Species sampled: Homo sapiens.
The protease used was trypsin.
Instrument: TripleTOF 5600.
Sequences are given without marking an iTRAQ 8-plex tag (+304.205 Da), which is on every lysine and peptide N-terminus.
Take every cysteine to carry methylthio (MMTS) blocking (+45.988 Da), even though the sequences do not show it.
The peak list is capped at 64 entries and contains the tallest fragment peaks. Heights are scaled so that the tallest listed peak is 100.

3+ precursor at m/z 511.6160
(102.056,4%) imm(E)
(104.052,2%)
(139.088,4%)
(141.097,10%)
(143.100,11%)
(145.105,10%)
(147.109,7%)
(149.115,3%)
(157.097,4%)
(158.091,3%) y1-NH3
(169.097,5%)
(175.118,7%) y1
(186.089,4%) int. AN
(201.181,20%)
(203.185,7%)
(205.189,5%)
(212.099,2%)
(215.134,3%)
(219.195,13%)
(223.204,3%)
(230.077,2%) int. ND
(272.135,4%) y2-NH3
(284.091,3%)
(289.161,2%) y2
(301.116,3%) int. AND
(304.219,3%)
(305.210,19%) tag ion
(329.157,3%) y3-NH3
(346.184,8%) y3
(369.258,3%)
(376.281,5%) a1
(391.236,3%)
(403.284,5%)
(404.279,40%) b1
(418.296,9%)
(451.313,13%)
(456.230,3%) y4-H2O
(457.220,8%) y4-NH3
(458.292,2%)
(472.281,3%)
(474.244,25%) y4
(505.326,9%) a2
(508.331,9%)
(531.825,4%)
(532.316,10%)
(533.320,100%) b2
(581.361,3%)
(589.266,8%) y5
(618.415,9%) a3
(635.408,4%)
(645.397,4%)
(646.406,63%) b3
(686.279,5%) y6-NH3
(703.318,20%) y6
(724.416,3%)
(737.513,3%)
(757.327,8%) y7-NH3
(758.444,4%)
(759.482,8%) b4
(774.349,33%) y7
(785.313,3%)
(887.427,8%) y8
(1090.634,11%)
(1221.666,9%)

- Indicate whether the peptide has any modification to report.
  Negative.

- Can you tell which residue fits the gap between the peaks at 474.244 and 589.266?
  Peak-to-peak difference 115.022; matches aspartate (D), residue mass 115.027.

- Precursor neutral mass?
  Taking the proton mass 1.00728 off the m/z and then multiplying by 3 gives 1531.826 Da.

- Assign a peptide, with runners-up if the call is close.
  1. VEIIANDQGNR	fairly high
2. VEILANDQGNR	very low
The sequence fits with Ile and with Leu.

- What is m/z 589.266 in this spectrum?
  Peak at m/z 589.266, assigned y5: the last 5 residues (DQGNR), charge 1+.

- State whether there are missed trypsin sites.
  Missed cleavages: none.

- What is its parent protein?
  Heat shock-related 70 kDa protein 2 (HSPA2, P54652), residues 27 to 37; it is shared, with other genes numbering 6.

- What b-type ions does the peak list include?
  b1, b2, b3 and b4.